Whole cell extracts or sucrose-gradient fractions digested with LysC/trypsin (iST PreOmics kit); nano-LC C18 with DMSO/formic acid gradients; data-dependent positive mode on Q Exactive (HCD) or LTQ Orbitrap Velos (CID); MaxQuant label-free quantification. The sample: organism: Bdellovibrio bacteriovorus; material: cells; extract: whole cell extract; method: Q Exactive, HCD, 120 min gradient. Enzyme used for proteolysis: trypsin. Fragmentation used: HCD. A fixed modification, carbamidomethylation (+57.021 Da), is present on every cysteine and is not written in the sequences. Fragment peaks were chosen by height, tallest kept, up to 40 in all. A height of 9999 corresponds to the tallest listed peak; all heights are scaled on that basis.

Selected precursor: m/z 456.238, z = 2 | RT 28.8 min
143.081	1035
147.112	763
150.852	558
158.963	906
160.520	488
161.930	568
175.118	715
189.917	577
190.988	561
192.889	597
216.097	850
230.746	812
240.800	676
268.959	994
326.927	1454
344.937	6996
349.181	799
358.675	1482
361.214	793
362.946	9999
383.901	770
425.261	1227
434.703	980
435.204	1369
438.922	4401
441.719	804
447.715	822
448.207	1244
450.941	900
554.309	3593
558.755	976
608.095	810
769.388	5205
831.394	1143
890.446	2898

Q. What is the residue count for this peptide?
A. It contains 8 residues.

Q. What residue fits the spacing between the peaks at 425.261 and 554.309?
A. Taking the difference yields 129.048, in agreement with glutamate (E), residue mass 129.043.

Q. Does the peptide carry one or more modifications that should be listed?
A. No reportable modification.

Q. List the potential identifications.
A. AASQELHR
How sure: good

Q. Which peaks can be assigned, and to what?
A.
143.081	b2
175.118	y1
425.261	y3
554.309	y4
769.388	y6